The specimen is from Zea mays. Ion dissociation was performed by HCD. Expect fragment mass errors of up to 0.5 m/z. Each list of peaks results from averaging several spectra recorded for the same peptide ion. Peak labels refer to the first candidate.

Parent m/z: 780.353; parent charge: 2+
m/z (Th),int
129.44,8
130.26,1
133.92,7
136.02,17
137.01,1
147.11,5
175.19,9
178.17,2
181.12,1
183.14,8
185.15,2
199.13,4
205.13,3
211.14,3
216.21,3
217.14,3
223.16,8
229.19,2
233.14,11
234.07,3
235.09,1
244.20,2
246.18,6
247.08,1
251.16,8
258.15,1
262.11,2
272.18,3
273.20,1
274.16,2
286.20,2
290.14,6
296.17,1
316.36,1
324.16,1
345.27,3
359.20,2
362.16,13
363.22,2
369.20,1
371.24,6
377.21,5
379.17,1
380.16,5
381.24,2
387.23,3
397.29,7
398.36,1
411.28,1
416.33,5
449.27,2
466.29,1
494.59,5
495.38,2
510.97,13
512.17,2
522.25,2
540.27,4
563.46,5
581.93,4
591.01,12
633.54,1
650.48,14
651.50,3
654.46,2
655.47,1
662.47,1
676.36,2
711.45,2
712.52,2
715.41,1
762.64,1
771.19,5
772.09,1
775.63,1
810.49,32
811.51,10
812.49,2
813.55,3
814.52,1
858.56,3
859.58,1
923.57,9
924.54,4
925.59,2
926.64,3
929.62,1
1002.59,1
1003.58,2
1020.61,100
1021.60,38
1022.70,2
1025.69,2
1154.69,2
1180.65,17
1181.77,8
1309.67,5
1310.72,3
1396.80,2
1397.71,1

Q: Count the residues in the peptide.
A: It has 13 residues.

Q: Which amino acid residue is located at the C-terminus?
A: Arginine, symbol R.

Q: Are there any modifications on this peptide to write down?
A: Yes, it bears carbamidomethylation on C4 and carbamidomethylation on C7.

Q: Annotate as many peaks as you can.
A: y(1)+ = 175.19; y(2)+ = 246.18; y(3)+ = 345.27; y(4)+ = 416.33; y(5)+ = 563.46; y(6)+ = 650.48; y(7)+ = 810.49; y(8)+ = 923.57; y(9)+ = 1020.61; y(9)++ = 510.97; y(10)+ = 1180.65; y(10)++ = 591.01; y(11)+ = 1309.67; b(2)+ = 251.16; b(3)+ = 380.16; b(4)+ = 540.27; y(9)-NH3+ = 1003.58; b(2)-H2O+ = 233.14; b(3)-H2O+ = 362.16; b(4)-H2O+ = 522.25; a(2)+ = 223.16; b(3)+ 13C = 381.24; y(6)+ 13C = 651.50; y(7)+ 13C = 811.51; y(8)+ 13C = 924.54; y(9)+ 13C = 1021.60; y(10)+ 13C = 1181.77; y(11)+ 13C = 1310.72

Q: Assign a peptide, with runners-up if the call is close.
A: YSEC(+57.02)PIC(+57.02)SFAVAR - very strong